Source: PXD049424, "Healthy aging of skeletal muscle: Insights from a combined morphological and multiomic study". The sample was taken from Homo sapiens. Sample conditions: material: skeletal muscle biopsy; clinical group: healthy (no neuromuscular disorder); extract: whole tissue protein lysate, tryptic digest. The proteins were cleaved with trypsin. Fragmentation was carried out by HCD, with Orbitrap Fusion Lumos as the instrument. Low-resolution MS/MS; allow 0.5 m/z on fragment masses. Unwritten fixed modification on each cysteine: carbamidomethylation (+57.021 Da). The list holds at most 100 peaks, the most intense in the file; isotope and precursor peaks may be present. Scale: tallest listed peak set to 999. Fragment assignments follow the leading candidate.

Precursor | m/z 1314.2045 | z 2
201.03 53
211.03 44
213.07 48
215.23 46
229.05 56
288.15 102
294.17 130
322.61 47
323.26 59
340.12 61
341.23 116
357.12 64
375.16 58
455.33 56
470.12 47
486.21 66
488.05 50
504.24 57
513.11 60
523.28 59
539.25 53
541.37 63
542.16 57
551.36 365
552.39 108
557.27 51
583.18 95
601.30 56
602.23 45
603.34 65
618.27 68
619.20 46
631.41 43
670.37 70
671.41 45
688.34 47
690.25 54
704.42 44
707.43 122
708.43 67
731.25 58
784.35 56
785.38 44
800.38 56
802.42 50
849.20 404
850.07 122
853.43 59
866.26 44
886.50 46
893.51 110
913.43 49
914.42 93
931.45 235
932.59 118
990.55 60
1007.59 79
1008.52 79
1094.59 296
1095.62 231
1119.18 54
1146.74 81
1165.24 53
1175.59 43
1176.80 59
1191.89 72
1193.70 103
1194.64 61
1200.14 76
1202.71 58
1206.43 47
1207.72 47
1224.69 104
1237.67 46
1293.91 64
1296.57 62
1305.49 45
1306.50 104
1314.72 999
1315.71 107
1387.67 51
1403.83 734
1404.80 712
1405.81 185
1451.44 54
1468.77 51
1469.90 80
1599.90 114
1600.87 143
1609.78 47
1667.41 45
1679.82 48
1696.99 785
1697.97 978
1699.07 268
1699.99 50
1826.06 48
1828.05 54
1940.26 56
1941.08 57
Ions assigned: y(2) = 229.05 | y(3) = 357.12 | y(5) = 551.36 | y(6) = 707.43 | y(7) = 893.51 | y(8) = 1007.59 | y(9) = 1094.59 | y(10) = 1193.70 | y(12) = 1403.83 | y(14) = 1599.90 | y(15) = 1696.99 | y(15)^2 = 849.20 | y(16) = 1826.06 | b(2) = 201.03 | b(7) = 688.34 | b(8) = 802.42 | b(9) = 931.45 | b(12) = 1224.69 | y(3)-NH3 = 340.12 | y(8)-NH3 = 990.55 | y(10)-H2O = 1175.59 | b(6)-H2O = 541.37 | b(7)-H2O = 670.37 | b(8)-H2O = 784.35 | b(9)-H2O = 913.43 | b(9)-NH3 = 914.42 | b(12)-NH3 = 1207.72 | y(5)+i = 552.39 | y(6)+i = 708.43 | b(9)+i = 932.59 | y(9)+i = 1095.62 | y(10)+i = 1194.64 | y(12)+i = 1404.80 | y(15)+i = 1697.97
Assignment: SLLSSAENEPPVPLVSNWRPPQPI (high)
Mods: none | Molecular formula: C119H187N31O36 | Precursor mass error: +7.2 ppm | Bonds covered: 14 of 23 | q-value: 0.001 | Source protein: Carbonic anhydrase 3 (CA3, P07451) | Neutral mass: 2626.394 Da | Stretches of unproven order: S1-L2, L3-E7, P11-V12, P13-L14, P23-I24